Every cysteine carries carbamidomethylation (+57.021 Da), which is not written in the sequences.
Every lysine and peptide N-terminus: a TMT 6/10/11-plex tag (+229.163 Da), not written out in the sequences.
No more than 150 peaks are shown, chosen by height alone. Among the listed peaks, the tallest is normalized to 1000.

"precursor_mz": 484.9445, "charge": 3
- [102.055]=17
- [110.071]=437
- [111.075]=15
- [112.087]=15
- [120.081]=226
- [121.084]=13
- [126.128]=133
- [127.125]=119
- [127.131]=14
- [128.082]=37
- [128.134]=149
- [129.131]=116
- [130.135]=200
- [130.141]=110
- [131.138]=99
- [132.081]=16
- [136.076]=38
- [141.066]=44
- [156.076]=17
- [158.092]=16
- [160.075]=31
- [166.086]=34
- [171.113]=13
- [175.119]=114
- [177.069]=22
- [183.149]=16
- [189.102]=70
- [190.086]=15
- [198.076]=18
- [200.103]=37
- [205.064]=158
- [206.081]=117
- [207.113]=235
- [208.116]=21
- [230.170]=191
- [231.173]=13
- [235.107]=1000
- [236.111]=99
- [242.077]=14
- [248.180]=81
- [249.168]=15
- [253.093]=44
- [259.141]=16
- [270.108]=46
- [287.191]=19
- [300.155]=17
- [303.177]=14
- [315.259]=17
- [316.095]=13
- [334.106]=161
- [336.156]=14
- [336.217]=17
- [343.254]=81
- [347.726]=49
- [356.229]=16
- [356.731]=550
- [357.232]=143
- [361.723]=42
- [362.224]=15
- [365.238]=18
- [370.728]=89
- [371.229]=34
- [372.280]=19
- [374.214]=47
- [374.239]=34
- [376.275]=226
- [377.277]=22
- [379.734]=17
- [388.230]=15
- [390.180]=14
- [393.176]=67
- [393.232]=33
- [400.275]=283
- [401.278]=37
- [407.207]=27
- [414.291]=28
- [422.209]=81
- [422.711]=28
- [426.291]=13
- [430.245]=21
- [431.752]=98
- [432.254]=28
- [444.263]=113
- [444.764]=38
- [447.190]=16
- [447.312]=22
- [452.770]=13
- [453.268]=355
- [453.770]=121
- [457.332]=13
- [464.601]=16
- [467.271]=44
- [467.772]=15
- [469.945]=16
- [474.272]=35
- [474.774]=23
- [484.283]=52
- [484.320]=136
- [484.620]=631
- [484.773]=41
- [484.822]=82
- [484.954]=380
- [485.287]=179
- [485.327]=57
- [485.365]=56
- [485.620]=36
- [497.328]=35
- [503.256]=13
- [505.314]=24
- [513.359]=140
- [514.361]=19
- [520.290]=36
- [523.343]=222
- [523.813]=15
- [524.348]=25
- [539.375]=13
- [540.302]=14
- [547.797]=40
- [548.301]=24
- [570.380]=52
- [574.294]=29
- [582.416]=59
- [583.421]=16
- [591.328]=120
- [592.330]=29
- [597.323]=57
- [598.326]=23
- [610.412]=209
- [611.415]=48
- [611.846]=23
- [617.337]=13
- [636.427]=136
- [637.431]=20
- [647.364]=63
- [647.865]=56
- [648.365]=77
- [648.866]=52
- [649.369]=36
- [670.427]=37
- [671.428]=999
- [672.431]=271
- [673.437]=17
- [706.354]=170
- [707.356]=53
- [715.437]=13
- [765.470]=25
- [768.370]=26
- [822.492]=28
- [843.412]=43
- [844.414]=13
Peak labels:
ion	m/z
y1 +R	175.119
y3 +MT	407.207
y4 +L	520.290
y5 +A	591.328
y6 +N[+0.9840]	706.354
y7 +H	843.412
y7^2	422.209
b1 +G	287.191
b2 +L	400.275
b3 +P	497.328
b4 +L	610.412
b5^2 +H	374.239
b6^2 +N[+0.9840]	431.752
b7^2 +A	467.271
b8^2 +L	523.813
y1-17	158.092
y2-17	259.141
y3-17	390.180
b5-18^2	365.238
a2	372.280
a4	582.416
int N[+0.9840]AL	300.155
imm H	110.071
imm R-17	112.087
cleaved tag	230.170
reporter	126.128
reporter	127.125
reporter	127.131
reporter	128.134
reporter	129.131
reporter	130.135
reporter	130.141
reporter	131.138
imm H 13C	111.075
cleaved tag 13C	231.173
b2 13C	401.278
y7^2 13C	422.711
b6^2 13C	432.254
b7^2 13C	467.772
a4 13C	583.421
y5 13C	592.330
b4 13C	611.415
y6 13C	707.356
y7 13C	844.414
Ranked matches:
  GLPLHN[+0.9840]ALMTR (99%)
Modifications: deamidation on N6; Formula: C61[13C]4H110N17[15N]O17S; Precursor error: -0.3 ppm; Bond coverage: 9 of 10; Neutral mass: 1451.812 Da; Residues whose order the peaks leave open: M9-T10

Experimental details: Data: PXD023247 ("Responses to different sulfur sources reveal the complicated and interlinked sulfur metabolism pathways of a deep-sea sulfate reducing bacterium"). Sample origin: Oceanidesulfovibrio marinus. Sample details: run type: fraction series; strain: CS1; material: cells. Cleaved with trypsin. Data were collected with HCD fragmentation on Q Exactive Plus.